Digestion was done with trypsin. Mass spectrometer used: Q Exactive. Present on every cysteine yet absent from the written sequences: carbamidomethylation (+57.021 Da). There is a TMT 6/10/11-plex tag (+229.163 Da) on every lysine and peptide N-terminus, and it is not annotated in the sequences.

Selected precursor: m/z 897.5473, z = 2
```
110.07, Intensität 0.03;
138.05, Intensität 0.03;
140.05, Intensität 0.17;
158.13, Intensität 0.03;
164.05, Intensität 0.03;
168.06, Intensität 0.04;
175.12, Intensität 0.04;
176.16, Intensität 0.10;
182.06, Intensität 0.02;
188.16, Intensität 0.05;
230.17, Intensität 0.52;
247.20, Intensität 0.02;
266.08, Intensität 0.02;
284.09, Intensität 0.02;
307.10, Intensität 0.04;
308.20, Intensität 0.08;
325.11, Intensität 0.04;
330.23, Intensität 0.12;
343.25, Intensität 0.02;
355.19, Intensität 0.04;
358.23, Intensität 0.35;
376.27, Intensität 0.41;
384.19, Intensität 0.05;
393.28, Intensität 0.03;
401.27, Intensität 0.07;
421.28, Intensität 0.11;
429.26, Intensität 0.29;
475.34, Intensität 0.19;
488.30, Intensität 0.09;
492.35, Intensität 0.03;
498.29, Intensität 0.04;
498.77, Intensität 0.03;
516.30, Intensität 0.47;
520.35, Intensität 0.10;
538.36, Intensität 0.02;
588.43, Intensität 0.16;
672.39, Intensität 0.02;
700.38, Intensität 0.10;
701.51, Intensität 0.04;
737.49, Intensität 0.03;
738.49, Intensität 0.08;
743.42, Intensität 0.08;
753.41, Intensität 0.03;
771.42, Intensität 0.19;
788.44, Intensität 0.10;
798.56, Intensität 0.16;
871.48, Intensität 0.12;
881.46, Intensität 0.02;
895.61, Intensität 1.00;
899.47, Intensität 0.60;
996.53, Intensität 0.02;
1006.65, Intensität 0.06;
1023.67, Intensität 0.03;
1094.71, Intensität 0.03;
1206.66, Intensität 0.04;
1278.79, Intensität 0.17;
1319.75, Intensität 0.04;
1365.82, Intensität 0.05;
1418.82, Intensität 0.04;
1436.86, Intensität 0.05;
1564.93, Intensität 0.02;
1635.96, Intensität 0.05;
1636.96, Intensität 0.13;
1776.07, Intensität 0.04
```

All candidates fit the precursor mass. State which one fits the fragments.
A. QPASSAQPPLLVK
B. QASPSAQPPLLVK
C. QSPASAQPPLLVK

Answer: B

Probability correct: 0.99
Peak annotations: 895.61: y6 | 899.47: b7 | 230.17: cleaved tag | 516.30: b3 | 376.27: y1 | 358.23: b1 | 429.26: b2 | 771.42: b6 | 475.34: y2 | 1278.79: y10 | 588.43: y3 | 798.56: y5 | 330.23: a1 | 871.48: a7 | 421.28: int PPLL | 700.38: b5 | 520.35: int PPLLV | 488.30: a3 | 308.20: int PPL | 743.42: a6 | 401.27: a2 | 1006.65: y7-NH3 | 1436.86: y12 | 384.19: int PSAQ | 1365.82: y11 | 498.29: b3-H2O | 1319.75: b11 | 1206.66: b10 | 1418.82: b12 | 701.51: y4 | 1094.71: y8 | 1023.67: y7 | 753.41: b6-H2O | 881.46: b7-H2O | 672.39: a5 | 996.53: b8